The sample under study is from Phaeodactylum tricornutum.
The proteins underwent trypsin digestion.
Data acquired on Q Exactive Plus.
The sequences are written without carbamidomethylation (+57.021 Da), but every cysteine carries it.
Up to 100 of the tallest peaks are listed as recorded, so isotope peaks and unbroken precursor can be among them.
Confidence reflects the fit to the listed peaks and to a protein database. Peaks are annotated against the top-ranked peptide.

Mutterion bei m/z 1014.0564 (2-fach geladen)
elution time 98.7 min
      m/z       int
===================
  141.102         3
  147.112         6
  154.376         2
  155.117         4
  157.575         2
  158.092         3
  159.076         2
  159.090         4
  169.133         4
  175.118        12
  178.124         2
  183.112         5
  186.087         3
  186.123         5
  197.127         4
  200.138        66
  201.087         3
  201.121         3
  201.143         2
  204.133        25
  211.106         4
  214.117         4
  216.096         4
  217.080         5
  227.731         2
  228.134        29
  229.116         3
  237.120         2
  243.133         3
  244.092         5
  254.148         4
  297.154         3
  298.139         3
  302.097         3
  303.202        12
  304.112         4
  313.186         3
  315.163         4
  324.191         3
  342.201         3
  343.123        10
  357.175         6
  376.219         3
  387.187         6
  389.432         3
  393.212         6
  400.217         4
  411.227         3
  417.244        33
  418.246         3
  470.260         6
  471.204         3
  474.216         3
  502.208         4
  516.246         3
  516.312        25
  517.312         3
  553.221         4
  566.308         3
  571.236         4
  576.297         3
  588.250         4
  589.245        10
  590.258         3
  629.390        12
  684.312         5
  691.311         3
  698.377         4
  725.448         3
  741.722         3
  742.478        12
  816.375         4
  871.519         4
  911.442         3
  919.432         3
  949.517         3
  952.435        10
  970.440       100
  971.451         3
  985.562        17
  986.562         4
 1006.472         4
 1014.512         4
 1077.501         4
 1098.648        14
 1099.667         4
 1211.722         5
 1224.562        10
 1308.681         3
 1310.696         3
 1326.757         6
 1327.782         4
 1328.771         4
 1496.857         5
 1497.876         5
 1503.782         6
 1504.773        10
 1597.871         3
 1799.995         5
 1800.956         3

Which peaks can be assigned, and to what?
147.112 y1; 159.076 int. TG; 183.112 int. IS-H2O; 186.123 y2-H2O; 200.138 a2; 201.121 int. IS; 201.143 a2 M+1; 204.133 y2; 211.106 b2-NH3; 214.117 int. VN; 216.096 int. NE-CO; 217.080 int. DT; 228.134 b2; 229.116 int. LD; 243.133 int. EL; 244.092 int. NE; 297.154 b3-H2O; 298.139 b3-NH3; 303.202 y3; 304.112 int. SDT; 313.186 int. VNV; 315.163 b3; 342.201 int. LDI; 357.175 int. LNE; 387.187 int. DTGL; 400.217 y4-NH3; 417.244 y4; 418.246 y4 M+1; 470.260 int. ILNE; 516.312 y5; 517.312 y5 M+1; 571.236 b6-NH3; 629.390 y6; 684.312 b7-NH3; 725.448 y7-NH3; 742.478 y7; 816.375 b8; 871.519 y8; 911.442 b9-H2O; 985.562 y9; 986.562 y9 M+1; 1098.648 y10; 1211.722 y11; 1326.757 y12; 1496.857 y14

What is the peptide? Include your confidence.
NISDTGLDILNELLVNVGK (confidence 0.99)

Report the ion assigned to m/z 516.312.
mz=516.312; ion=y5; description=the last 5 residues (VNVGK), charge 1+

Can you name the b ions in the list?
b2, b3 and b8.